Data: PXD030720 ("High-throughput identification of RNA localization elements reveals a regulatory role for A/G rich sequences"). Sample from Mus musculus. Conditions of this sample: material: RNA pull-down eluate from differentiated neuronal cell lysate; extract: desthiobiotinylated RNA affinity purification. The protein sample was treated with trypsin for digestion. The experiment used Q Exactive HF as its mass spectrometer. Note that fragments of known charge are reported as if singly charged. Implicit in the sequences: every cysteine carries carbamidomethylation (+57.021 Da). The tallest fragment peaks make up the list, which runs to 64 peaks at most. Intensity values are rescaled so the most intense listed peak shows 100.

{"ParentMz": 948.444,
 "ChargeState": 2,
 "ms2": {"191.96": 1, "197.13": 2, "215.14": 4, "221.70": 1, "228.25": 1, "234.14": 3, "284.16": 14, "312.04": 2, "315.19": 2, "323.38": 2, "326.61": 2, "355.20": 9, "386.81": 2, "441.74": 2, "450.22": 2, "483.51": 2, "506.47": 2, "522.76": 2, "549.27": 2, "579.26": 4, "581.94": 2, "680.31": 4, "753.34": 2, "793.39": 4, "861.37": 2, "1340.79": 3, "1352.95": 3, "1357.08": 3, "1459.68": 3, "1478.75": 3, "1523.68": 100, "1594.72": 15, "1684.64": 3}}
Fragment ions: 234.14 -> y2+ | 450.22 -> y4+ | 579.26 -> y5+ | 680.31 -> y6+ | 793.39 -> y7+ | 1523.68 -> y13+ | 1594.72 -> y14+ | 215.14 -> b2+ | 861.37 -> b8+ | 1459.68 -> y13-CH4SO+ | 753.34 -> y13-H2O++ | 197.13 -> b2-H2O+ | 284.16 -> b3-H2O+ | 355.20 -> b4-H2O+
Putative peptide: ITSAPDM[+15.9949]EEILTESESK
Estimated probability: 99%
Modified residues: oxidation on M7; Elemental formula: C78H130N18O34S; Bonds covered: 9 of 16; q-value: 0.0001; Protein: Translin-associated protein X (Tsnax, Q9QZE7); Protein positions: 77-93; Order not shown by the fragments: I1-T2, P5-E8, E9-I10, S14-E15, S16-K17